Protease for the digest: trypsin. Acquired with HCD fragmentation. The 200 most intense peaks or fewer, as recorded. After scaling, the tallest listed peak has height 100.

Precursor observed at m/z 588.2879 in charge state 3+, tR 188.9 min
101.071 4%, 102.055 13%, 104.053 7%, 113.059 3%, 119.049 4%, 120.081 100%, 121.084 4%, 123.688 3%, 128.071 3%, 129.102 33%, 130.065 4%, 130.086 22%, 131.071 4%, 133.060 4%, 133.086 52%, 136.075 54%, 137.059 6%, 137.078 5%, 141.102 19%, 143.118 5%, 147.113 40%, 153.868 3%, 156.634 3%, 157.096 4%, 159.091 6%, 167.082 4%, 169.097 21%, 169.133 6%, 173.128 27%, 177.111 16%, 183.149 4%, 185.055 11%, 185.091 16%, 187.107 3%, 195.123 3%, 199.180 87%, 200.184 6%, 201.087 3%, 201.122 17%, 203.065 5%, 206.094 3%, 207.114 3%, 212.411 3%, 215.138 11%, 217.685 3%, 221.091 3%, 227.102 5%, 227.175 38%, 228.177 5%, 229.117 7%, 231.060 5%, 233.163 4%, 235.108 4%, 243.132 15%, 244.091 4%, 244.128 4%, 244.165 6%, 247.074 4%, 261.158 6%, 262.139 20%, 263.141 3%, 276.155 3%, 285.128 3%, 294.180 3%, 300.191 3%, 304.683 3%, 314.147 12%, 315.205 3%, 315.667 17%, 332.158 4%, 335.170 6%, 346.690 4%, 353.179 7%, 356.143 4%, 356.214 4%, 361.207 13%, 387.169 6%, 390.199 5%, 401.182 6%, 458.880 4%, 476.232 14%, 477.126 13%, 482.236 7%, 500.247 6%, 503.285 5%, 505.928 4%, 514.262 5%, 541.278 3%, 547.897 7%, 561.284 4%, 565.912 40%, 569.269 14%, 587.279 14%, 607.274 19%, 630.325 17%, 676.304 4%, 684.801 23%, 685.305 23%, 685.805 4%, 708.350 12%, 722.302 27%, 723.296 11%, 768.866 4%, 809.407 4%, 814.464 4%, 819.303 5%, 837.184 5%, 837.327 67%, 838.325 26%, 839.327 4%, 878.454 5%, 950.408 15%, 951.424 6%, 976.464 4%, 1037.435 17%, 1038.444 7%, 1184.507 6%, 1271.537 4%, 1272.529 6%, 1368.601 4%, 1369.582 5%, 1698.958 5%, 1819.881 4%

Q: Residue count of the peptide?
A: 16 residues.

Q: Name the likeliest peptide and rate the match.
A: LLPAPSFSLDDMDVDK
Chance of being right: 99%

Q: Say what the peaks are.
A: imm M (104.053), imm F (120.081), imm F isotope (121.084), y1-H2O+ (129.102), y1-NH3+ (130.086), internal PA-CO (141.102), y1+ (147.113), internal PS-CO (157.096), internal PS-H2O (167.082), internal PA (169.097), internal SL-CO (173.128), internal PS (185.091), a2+ (199.180), a2+ isotope (200.184), internal SL (201.122), internal DD-CO (203.065), internal SF-CO (207.114), b2+ (227.175), b2+ isotope (228.177), internal LD (229.117), internal DD (231.060), internal SF (235.108), y2-H2O+ (244.128), internal DM (247.074), y2+ (262.139), y2+ isotope (263.141), internal PSF-H2O (314.147), internal PSF (332.158), internal PAPS (353.179), y3+ (361.207), y4+ (476.232), internal DDMD (477.126), internal PAPSF (500.247), internal PAPSFS (587.279), y5+ (607.274), y12++ (684.801), y12++ isotope (685.305), y12++ 2nd isotope (685.805), y6+ (722.302), y7+ (837.327), y7+ isotope (838.325), y7+ 2nd isotope (839.327), y8+ (950.408), y9+ (1037.435), y9+ isotope (1038.444), y10+ (1184.507), y11+ (1271.537), y12+ (1368.601)